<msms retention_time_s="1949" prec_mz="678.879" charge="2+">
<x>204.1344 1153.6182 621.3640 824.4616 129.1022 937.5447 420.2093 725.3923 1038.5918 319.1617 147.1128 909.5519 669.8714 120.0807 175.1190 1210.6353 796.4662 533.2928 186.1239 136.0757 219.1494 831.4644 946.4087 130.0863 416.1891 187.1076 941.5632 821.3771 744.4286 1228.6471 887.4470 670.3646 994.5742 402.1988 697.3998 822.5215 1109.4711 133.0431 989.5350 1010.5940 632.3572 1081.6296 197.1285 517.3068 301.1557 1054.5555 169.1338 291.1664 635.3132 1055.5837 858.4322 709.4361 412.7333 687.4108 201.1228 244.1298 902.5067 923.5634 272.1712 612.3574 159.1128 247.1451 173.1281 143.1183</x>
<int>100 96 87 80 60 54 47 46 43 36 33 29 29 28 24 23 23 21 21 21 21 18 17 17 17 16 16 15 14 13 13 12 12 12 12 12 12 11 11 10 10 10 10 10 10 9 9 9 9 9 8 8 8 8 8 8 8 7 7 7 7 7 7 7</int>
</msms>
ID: KDPDRLVLSADK - confident
Modified residues: none
Monoisotopic mass: 1355.7409 Da
Intensity explained: 39%
Bond coverage: 6 of 11
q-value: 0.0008
Precursor neutral mass: 1355.743 Da
Residues the ladder does not order: P3-L6, S9-D11
Fragment annotation: 129.10 is y(1)-H2O, 130.09 is y(1)-NH3, 147.11 is y(1), 244.13 is b(2), 402.20 is y(4)-H2O, 412.73 is b(7)^2, 420.21 is y(4), 533.29 is y(5), 632.36 is y(6), 669.87 is parent-H2O^2, 670.36 is parent-NH3^2, 697.40 is a(6), 725.39 is b(6), 796.47 is a(7), 824.46 is b(7), 909.55 is a(8), 937.54 is b(8), 1210.64 is b(11), 1228.65 is y(11)

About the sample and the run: Sample conditions: organism: Meandrina meandrites; material: coral nubbin (tissue with skeleton). Digestion enzyme: trypsin. What were the spectra measured on? Orbitrap Fusion Lumos.